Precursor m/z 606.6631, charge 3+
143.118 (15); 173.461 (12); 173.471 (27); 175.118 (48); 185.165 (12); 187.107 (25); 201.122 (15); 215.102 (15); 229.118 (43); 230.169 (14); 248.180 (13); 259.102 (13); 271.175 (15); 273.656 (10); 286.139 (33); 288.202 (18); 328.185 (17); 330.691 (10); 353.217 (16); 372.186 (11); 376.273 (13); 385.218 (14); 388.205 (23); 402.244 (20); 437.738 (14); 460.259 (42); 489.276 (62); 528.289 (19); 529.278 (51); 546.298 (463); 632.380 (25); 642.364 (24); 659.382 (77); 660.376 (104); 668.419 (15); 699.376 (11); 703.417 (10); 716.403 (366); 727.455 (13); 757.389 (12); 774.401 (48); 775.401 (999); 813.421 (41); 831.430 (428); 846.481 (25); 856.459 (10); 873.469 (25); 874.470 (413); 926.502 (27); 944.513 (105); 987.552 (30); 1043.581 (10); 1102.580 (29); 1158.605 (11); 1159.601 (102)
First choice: [+229.1629]-TESIDVLDGLGSNIR
Chance of being right: 0.99
Modifications: a TMT 6/10/11-plex tag on the N-terminus
Elemental formula: C74[13C]4H133N20[15N]O28
Error: -3.2 ppm
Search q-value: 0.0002
Source protein: NADH-ubiquinone oxidoreductase 78 kDa subunit, mitochondrial (CTHT_0005960, G0RYA1)
Neutral mass: 1816.967 Da
Stretches of unproven order: T1-E2, S3-I4
Interpreted peaks: 175.118 -> y1, 187.107 -> int(DV-CO), 201.122 -> int(SI), 215.102 -> int(DV), 229.118 -> int(ID), 230.169 -> cleaved tag, 259.102 -> int(GSN), 271.175 -> y2-NH3, 286.139 -> int(LDG), 288.202 -> y2, 328.185 -> int(IDV), 372.186 -> int(LGSN), 385.218 -> y3-NH3, 402.244 -> y3, 460.259 -> b2, 489.276 -> y4, 528.289 -> y5-H2O, 529.278 -> b3-H2O, 546.298 -> y5, 632.380 -> a4, 642.364 -> b4-H2O, 659.382 -> y6, 660.376 -> b4, 699.376 -> y7-NH3, 716.403 -> y7, 757.389 -> b5-H2O, 775.401 -> b5, 813.421 -> y8-H2O, 831.430 -> y8, 856.459 -> b6-H2O, 874.470 -> b6, 926.502 -> y9-H2O, 944.513 -> y9, 987.552 -> b7, 1043.581 -> y10, 1102.580 -> b8, 1158.605 -> y11, 1159.601 -> b9

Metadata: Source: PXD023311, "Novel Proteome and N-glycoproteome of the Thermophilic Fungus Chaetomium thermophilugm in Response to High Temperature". Organism(s): Thermochaetoides thermophila. Sample conditions: strain: CGMCC 3.17990; material: mycelium; medium: CCM medium; time: 3 days growth; temperature: 30, 50 and 55 °C mixed in one TMT set; fraction: 14. The protein sample was treated with trypsin for digestion. The measurements used Q Exactive Plus as the mass spectrometer and HCD for fragmentation.